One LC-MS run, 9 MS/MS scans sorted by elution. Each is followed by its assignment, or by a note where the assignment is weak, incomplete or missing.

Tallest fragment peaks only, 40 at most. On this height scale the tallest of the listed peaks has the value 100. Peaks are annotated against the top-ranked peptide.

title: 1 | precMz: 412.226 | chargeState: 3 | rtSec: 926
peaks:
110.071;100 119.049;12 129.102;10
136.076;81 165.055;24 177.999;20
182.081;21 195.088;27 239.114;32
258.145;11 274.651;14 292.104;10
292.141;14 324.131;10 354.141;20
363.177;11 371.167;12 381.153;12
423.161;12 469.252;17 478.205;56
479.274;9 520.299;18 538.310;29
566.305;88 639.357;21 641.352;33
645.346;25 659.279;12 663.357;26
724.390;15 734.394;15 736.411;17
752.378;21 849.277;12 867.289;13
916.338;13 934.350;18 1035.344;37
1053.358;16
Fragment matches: no assignments
Best match: no peptide assigned

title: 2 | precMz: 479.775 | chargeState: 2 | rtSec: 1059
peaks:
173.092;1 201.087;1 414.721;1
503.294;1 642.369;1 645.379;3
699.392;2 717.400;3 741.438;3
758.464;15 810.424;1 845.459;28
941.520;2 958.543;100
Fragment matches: 503.294 (y4); 758.464 (y6); 201.087 (b2); 699.392 (b6); 642.369 (y5-NH3); 741.438 (y6-NH3); 810.424 (b7-NH3); 173.092 (a2); 958.543 (p)
Best match: AEVRSRQI
Match confidence: probable
Other contenders: nothing close

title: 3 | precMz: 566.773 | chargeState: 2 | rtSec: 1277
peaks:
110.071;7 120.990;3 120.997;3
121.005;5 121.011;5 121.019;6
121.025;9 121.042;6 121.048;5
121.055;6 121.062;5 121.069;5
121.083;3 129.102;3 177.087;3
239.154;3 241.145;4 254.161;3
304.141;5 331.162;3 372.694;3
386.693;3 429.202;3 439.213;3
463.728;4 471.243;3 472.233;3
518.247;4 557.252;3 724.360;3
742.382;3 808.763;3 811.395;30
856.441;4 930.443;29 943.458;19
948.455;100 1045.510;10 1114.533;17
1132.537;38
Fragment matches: 177.087 (y2); 439.213 (y4); 724.360 (y6); 811.395 (y7); 948.455 (y8); 1045.510 (y9); 429.202 (b7 2+); 930.443 (y8-H2O); 304.141 (b3-H2O); 1132.537 (p); 110.071 (immonium H)
Best match: SPHSERYVSA
Match confidence: confident
Other contenders: nothing close

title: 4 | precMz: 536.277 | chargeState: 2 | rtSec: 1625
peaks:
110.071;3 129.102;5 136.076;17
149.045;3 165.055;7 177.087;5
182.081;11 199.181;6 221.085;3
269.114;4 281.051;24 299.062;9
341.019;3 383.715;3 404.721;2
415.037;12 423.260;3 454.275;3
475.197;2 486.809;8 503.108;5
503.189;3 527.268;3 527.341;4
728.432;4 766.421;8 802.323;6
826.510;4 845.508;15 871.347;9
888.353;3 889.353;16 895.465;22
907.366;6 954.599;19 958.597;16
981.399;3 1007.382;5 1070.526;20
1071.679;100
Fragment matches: 177.087 (y2); 454.275 (b4); 766.421 (b7); 383.715 (b7 2+); 895.465 (b8); 527.268 (p-H2O 2+)
Best match: SPIRSPQESA
Match confidence: likely
Other contenders: nothing close

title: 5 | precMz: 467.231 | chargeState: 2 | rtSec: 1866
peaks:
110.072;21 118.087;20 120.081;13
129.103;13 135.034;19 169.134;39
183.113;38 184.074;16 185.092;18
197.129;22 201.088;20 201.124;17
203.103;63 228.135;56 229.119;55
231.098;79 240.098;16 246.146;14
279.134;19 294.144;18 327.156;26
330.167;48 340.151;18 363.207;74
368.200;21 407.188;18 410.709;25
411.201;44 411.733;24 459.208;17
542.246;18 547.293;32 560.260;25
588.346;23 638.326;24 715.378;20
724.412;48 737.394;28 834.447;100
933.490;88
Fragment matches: 118.087 (y1); 246.146 (y2); 231.098 (b2); 330.167 (b3); 459.208 (b4); 560.260 (b5); 228.135 (y2-H2O); 229.119 (y2-NH3); 542.246 (b5-H2O); 203.103 (a2)
Best match: TEVETQQV
Match confidence: probable
Other contenders: nothing close

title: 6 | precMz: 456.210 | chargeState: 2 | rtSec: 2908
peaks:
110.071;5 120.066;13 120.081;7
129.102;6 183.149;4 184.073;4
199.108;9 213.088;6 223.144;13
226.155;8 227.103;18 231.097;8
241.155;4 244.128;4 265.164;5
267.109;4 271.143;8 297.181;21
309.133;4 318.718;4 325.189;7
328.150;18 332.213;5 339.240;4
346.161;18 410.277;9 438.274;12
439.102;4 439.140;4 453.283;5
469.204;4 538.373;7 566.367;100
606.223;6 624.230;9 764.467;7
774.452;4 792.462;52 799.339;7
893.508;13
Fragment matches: no assignments
Best match: no reliable match

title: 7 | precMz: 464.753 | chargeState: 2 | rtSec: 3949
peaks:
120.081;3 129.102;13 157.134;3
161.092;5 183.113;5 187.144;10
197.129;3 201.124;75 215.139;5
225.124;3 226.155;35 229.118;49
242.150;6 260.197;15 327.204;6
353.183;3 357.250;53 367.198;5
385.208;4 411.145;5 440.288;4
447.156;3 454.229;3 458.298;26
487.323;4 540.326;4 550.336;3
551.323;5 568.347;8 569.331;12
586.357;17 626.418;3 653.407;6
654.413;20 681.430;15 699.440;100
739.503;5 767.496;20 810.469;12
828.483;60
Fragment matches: no assignments
Best match: unidentified
Seems to contain ions of: VEIQTPKI, 2+, precursor 464.28. Ions: 229.118 (b2); 260.197 (y2); 357.250 (y3); 458.298 (y4); 586.357 (y5); 699.440 (y6); 828.483 (y7)

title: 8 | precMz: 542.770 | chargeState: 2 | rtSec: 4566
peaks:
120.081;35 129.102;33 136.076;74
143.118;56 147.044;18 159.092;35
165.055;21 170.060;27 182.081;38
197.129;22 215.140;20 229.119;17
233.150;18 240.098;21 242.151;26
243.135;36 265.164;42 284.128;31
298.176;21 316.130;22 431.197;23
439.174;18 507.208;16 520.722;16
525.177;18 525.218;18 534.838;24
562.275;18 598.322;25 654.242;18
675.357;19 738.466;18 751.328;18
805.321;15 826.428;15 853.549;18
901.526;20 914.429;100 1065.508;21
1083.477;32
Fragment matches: no assignments
Best match: no peptide assigned

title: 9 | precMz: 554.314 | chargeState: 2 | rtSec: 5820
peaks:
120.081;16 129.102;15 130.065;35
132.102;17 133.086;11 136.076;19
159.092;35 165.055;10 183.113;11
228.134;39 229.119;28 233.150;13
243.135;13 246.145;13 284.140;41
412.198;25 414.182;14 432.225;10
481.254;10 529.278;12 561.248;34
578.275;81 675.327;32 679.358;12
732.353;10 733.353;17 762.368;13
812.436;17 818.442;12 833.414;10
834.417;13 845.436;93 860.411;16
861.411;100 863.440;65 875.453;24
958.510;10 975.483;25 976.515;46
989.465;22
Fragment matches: 132.102 (y1); 481.254 (b4); 679.358 (b6); 863.440 (b8); 432.225 (b8 2+); 976.515 (b9); 845.436 (b8-H2O); 958.510 (b9-H2O); 120.081 (immonium F)
Best match: VPHFPTPSIL
Match confidence: probable
Other contenders: nothing close
Probably mixed in: KMGNFPWQV, 2+, precursor 553.78. Ions: 246.145 (y2); 529.278 (y4); 578.275 (b5); 675.327 (b6); 861.411 (b7); 989.465 (b8)

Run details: The biological material was derived from Homo sapiens. No protease was added before measurement. Recorded on Orbitrap Ascend.